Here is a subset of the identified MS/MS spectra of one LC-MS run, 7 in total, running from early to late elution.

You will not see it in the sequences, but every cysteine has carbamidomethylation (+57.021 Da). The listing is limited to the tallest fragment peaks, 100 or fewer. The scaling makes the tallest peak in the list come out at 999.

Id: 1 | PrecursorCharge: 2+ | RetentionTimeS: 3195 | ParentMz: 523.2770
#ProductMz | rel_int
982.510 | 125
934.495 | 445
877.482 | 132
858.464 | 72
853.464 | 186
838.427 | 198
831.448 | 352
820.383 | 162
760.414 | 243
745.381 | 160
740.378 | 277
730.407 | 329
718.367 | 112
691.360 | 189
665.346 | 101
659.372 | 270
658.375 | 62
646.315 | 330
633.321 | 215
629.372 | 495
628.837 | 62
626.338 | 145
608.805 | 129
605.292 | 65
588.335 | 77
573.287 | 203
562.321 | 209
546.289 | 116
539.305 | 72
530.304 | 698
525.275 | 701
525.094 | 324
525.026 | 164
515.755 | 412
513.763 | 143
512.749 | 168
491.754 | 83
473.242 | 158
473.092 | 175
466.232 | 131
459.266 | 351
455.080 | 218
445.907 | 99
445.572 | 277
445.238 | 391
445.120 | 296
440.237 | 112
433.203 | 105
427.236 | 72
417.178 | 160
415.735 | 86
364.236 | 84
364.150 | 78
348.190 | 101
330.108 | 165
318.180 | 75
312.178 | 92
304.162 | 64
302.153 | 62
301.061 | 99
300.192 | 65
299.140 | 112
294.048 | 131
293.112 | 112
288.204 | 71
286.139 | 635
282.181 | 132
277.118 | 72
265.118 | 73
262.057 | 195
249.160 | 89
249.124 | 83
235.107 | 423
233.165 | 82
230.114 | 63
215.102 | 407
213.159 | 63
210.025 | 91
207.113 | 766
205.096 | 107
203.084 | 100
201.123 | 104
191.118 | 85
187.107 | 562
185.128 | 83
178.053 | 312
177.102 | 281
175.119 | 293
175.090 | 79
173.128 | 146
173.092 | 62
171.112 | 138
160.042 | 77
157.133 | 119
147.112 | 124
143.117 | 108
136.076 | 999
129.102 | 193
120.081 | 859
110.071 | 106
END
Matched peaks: 175.119 y1 +R; 459.266 y5; 530.304 y6 +A; 629.372 y7 +V; 760.414 y8 +M; 831.448 y9 +A; 215.102 b2 +DV; 286.139 b3 +A; 417.178 b4 +M; 187.107 a2; 302.153 int VAM
Best match: DVAMVAGGLGR, probability 0.99
Theoretical neutral mass: 1044.5386 Da | Error: +0.8 ppm | Cleavages seen: 6 of 10 | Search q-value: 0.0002
Likely interfering peptide: AYIAYELNSVQHR, 3+, precursor 521.94. Ions: 235.107 b2; 312.178 y2; 348.190 b3; 440.237 y3; 539.305 y4; 626.338 y5; 740.378 y6; 853.464 y7; 982.510 y8

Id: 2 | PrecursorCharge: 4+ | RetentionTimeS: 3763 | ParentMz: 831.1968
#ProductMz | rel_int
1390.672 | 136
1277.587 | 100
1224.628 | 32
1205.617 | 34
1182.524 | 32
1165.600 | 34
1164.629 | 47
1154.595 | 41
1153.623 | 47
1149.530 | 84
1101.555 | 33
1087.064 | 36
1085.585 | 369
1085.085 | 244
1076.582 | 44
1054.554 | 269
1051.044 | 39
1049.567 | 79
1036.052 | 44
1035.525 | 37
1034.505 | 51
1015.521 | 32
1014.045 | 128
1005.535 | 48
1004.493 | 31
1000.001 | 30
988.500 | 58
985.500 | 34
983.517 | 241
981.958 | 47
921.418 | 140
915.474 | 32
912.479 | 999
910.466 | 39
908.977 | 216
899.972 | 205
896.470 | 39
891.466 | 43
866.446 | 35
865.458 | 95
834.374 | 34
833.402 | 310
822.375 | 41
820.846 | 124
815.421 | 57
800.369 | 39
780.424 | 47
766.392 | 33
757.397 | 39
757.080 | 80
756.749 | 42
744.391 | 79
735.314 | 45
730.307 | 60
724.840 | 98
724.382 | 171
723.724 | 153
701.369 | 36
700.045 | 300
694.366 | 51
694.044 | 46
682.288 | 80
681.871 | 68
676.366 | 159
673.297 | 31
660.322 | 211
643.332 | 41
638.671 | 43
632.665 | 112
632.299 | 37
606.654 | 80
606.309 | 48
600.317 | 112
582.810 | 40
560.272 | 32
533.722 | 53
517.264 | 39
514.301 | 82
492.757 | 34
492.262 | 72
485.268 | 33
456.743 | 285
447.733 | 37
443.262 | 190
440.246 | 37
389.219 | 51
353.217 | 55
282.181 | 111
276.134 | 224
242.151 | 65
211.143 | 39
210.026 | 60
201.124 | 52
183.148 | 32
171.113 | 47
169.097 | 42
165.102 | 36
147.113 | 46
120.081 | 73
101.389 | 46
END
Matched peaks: 147.113 y1 +K; 443.262 y4 +PQA; 514.301 y5 +A; 744.391 y7 +TE; 815.421 y8 +A; 912.479 y9 +P; 456.743 y9++; 983.517 y10 +A; 492.262 y10++; 1054.554 y11 +A; 1153.623 y12 +V; 1164.629 b12; 582.810 b12++; 681.871 b14++ +PT; 865.458 b19++; 908.977 b20++ +S; 1014.045 b22++ +PL; 1049.567 b23++ +A; 1085.085 b24++ +A; 201.124 y2-NH3; 447.733 y9-H2O++; 757.397 b16-NH3++; 899.972 b20-H2O++; 1005.535 b22-NH3++; 1076.582 b24-NH3++; 169.097 int PA; 171.113 int AV; 183.148 int PL-CO; 211.143 int PL; 242.151 int AAV; 282.181 int PLA; 353.217 int PLAA; 1085.585 b24++ isotope
Best match: VPATSKPSPTPTPTPAGAASPLAAVAAPATEAPQAK, probability 0.90
Theoretical neutral mass: 3320.7616 Da | Error: -1.1 ppm | Cleavages seen: 15 of 35 | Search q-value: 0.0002

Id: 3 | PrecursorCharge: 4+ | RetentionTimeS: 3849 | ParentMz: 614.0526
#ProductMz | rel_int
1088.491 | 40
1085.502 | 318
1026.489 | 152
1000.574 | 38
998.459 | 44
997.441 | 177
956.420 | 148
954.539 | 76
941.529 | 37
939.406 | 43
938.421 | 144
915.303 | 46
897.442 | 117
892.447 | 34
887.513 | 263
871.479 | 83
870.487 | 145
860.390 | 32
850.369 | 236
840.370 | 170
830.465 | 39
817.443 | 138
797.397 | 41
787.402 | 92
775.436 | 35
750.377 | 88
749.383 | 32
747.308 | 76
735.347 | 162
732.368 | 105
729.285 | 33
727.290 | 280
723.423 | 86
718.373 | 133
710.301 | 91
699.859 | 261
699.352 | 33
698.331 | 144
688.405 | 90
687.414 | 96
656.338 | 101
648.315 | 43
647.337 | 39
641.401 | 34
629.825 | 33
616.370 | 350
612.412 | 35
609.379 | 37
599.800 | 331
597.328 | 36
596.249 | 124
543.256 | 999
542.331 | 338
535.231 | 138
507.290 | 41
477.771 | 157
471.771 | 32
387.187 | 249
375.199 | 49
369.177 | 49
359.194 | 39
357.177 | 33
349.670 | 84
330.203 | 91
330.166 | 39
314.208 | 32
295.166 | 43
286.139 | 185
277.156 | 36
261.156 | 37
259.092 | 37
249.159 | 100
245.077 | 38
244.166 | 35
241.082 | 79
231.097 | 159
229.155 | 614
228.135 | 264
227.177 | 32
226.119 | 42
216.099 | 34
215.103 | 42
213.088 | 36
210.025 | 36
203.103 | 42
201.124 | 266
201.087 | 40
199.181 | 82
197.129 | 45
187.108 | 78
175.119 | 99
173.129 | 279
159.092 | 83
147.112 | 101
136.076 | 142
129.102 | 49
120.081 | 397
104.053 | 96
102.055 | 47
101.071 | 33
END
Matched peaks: 147.112 y1 +K; 747.308 y6; 860.390 y7 +L; 1085.502 y9 +PQ; 543.256 y9++; 599.800 y10++ +L; 656.338 y11++ +I; 699.859 y12++ +S; 749.383 y13++ +V; 732.368 y19+++; 259.092 b2 +EE; 956.420 b8; 797.397 b14++; 129.102 y1-H2O; 647.337 y11-H2O++; 241.082 b2-H2O; 596.249 b5-NH3; 710.301 b6-H2O; 102.055 a1; 231.097 a2; 314.208 int SIL; 698.331 int PKEDID; 101.071 Imm-Q
Best match: EEPKEDIDVSILPQLEHCSSK, probability 0.90
Theoretical neutral mass: 2452.1792 Da | Error: +0.9 ppm | Cleavages seen: 9 of 20 | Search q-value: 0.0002

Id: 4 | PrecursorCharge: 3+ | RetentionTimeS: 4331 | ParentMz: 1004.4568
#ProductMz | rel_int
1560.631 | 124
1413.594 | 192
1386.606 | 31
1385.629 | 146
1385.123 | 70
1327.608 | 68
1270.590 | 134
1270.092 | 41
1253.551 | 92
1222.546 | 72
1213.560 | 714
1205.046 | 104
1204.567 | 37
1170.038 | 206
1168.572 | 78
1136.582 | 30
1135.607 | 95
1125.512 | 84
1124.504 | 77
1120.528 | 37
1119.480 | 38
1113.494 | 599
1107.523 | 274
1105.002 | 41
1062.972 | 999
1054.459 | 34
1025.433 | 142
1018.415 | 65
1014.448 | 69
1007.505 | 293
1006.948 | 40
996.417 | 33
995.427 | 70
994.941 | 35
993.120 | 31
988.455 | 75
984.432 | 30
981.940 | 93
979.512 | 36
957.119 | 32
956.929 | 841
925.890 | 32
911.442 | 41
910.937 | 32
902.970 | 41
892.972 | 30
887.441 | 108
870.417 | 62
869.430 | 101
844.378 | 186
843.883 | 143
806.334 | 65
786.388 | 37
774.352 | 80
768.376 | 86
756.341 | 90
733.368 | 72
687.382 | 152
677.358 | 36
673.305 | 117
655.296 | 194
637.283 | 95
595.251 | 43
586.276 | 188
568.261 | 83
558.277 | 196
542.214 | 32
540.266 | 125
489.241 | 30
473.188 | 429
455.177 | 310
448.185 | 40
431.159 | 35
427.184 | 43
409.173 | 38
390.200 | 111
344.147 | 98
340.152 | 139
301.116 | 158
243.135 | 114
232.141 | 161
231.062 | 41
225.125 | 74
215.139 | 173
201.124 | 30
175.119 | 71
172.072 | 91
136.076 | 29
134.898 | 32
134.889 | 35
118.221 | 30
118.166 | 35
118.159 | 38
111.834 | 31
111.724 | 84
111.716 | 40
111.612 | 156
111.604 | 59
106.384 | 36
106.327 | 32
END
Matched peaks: 175.119 y1 +R; 489.241 y4 +ANE; 733.368 y6 +LM; 1107.523 y9 +PNY; 1222.546 y10 +D; 843.883 y14++; 956.929 y16++ +PE; 1014.448 y17++ +D; 1062.972 y18++ +P; 1113.494 y19++ +T; 1170.038 y20++ +L; 1213.560 y21++ +S; 1270.092 y22++ +I; 1327.608 y23++ +D; 1385.123 y24++ +D; 243.135 b2 +EL; 473.188 b4 +DD; 586.276 b5 +I; 673.305 b6 +S; 786.388 b7 +L; 887.441 b8 +T; 1054.459 y18-NH3++; 1205.046 y21-NH3++; 225.125 b2-H2O; 340.152 b3-H2O; 455.177 b4-H2O; 568.261 b5-H2O; 655.296 b6-H2O; 768.376 b7-H2O; 869.430 b8-H2O; 1253.551 b22-NH3++; 215.139 a2; 558.277 a5; 201.124 int IS; 231.062 int DD; 344.147 int LDD; 637.283 int PDPEPT; 136.076 Imm-Y; 844.378 y14++ isotope; 1385.629 y24++ isotope
Best match: ELDDISLTPDPEPTHEDPNYLMANER, probability 0.99
Theoretical neutral mass: 3010.3502 Da | Error: -0.5 ppm | Cleavages seen: 15 of 25 | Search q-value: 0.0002

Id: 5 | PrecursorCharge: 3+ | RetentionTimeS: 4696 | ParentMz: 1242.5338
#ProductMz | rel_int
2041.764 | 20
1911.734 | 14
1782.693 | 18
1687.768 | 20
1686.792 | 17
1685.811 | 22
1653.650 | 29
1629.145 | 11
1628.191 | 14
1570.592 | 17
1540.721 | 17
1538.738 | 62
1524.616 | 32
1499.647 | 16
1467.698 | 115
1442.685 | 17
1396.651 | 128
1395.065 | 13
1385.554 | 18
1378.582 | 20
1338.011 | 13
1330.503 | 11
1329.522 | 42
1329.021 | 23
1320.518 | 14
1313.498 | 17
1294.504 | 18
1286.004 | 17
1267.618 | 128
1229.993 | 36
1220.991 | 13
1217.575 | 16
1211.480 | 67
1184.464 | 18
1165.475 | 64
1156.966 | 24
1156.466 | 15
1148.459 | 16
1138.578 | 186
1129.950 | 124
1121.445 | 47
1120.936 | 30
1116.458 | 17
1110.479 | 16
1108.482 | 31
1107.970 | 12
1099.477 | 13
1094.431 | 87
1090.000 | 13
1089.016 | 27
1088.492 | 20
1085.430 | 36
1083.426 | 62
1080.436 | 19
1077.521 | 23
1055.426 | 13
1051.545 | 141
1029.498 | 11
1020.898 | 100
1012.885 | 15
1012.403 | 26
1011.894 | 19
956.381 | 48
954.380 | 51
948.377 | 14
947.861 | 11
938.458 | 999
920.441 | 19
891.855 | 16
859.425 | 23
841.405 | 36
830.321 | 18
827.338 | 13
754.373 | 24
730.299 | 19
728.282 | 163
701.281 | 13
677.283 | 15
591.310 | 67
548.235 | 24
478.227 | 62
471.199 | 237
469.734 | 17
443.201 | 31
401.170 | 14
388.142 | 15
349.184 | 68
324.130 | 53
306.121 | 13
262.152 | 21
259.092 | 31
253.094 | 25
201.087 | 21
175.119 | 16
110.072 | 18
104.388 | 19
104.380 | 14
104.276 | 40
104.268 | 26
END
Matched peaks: 175.119 y1 +R; 262.152 y2 +S; 349.184 y3 +S; 478.227 y4 +E; 591.310 y5 +L; 754.373 y6 +Y; 841.405 y7 +S; 938.458 y8 +P; 469.734 y8++; 1051.545 y9 +L; 1138.578 y10 +S; 1267.618 y11 +E; 1396.651 y12 +E; 1467.698 y13 +A; 1538.738 y14 +A; 1685.811 y15 +F; 1499.647 y26++; 1628.191 y28++ +PC; 253.094 b2 +HD; 324.130 b3 +A; 471.199 b4 +F; 728.282 b6 +PC; 954.380 b8 +PE; 1083.426 b9 +E; 1211.480 b10 +Q; 1524.616 b13 +GQQ; 1653.650 b14 +E; 827.338 b14++; 1782.693 b15 +E; 891.855 b15++; 1911.734 b16 +E; 956.381 b16++; 1020.898 b17++ +E; 1094.431 b18++ +F; 1129.950 b19++ +A; 1165.475 b20++ +A; 1229.993 b21++ +E; 1294.504 b22++ +E; 920.441 y8-H2O; 306.121 b3-H2O; 947.861 b16-NH3++; 1011.894 b17-H2O++; 1085.430 b18-H2O++; 1120.936 b19-H2O++; 1121.445 b19-NH3++; 1156.466 b20-H2O++; 1156.966 b20-NH3++; 1220.991 b21-H2O++; 1286.004 b22-NH3++; 1329.021 b23-H2O++; 1329.522 b23-NH3++; 1385.554 b24-H2O++; 443.201 a4; 1055.426 a9; 201.087 int AE; 259.092 int EE; 401.170 int AAEE; 110.072 Imm-H; 1012.403 b17-H2O++ isotope
Best match: HDAFPCPEEQGQQEEEEFAAEESLPSYLESSR, probability 0.99
Theoretical neutral mass: 3724.5747 Da | Error: +1.3 ppm | Cleavages seen: 26 of 31 | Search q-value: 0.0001

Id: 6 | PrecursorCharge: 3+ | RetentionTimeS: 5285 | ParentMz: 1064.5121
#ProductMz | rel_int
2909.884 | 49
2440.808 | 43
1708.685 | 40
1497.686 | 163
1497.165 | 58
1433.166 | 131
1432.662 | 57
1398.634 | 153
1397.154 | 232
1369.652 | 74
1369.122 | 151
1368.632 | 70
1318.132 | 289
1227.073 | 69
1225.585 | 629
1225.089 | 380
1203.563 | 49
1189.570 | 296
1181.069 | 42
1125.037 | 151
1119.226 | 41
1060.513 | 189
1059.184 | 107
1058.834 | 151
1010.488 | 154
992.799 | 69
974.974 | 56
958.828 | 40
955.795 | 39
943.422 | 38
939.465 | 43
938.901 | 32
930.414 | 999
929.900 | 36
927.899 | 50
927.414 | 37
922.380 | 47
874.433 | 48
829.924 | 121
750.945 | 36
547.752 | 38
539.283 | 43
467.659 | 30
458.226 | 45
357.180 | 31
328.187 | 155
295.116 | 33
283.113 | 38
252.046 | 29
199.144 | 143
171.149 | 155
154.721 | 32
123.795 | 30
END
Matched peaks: 874.433 y15++; 1060.513 y19++; 1125.037 y20++ +E; 1189.570 y21++ +E; 1225.089 y22++ +A; 1318.132 y23++ +W; 1368.632 y24++ +T; 1397.154 y25++ +G; 1432.662 y26++ +A; 199.144 b2 +VV; 328.187 b3 +E; 1181.069 y21-NH3++; 539.283 b6-H2O; 171.149 a2; 1058.834 precursor-NH3+++; 1225.585 y22++ isotope; 1433.166 y26++ isotope
Best match: VVEAGTWAEETAAESIMEELRPSQEAMVK, probability 0.90
Theoretical neutral mass: 3190.5162 Da | Error: -0.6 ppm | Cleavages seen: 10 of 28 | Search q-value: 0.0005

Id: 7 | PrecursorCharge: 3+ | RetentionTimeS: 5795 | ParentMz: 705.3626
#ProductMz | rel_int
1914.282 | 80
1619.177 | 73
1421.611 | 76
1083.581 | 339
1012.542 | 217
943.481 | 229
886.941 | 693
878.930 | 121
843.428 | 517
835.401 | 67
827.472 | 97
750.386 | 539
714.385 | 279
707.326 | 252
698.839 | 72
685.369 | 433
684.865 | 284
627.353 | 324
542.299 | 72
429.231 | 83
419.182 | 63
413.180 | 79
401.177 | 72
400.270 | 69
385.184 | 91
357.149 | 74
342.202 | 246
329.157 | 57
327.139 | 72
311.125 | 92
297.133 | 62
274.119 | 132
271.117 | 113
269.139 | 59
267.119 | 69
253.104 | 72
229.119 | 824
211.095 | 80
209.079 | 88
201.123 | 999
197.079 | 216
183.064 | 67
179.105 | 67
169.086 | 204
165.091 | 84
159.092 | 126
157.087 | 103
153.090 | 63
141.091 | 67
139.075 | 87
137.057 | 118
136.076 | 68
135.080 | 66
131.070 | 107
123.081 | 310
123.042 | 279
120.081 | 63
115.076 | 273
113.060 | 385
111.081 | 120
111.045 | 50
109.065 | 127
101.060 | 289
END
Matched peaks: 400.270 y3 +KPR; 714.385 y7; 827.472 y8 +I; 1012.542 y10 +GQ; 1083.581 y11 +A; 542.299 y11++; 627.353 y13++ +GI; 684.865 y14++ +D; 750.386 y15++ +M; 843.428 y16++ +W; 886.941 y17++ +S; 943.481 y18++ +L; 229.119 b2 +DL; 342.202 b3 +L; 429.231 b4 +S; 201.123 a2; 274.119 int SW; 159.092 Imm-W; 685.369 y14++ isotope
Best match: DLLSWMDGIAGQIGAADKPR, probability 0.99
Theoretical neutral mass: 2113.0626 Da | Error: +1.6 ppm | Cleavages seen: 11 of 19 | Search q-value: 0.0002

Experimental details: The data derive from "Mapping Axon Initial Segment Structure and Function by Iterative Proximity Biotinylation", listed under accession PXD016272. The biological material was derived from Rattus norvegicus. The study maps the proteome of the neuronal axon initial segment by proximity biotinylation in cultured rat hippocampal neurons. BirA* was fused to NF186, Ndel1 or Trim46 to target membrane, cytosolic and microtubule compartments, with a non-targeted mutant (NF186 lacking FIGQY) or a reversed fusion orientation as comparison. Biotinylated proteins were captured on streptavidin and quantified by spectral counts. Biotin-treated DIV14 neurons expressing BirA* fusions; streptavidin bead capture, on-bead reduction, alkylation and trypsin digestion, C18 ZipTip cleanup; nanoLC on 15-cm EasySpray C18, 90-min gradient, Q Exactive Plus data-dependent top-10 HCD, spectral counting. Recorded for this sample: strain: Sprague-Dawley; material: primary hippocampal neurons; extract: streptavidin pull-down of biotinylated proteins. The enzyme used for digestion was trypsin. For these spectra the fragmentation method was HCD.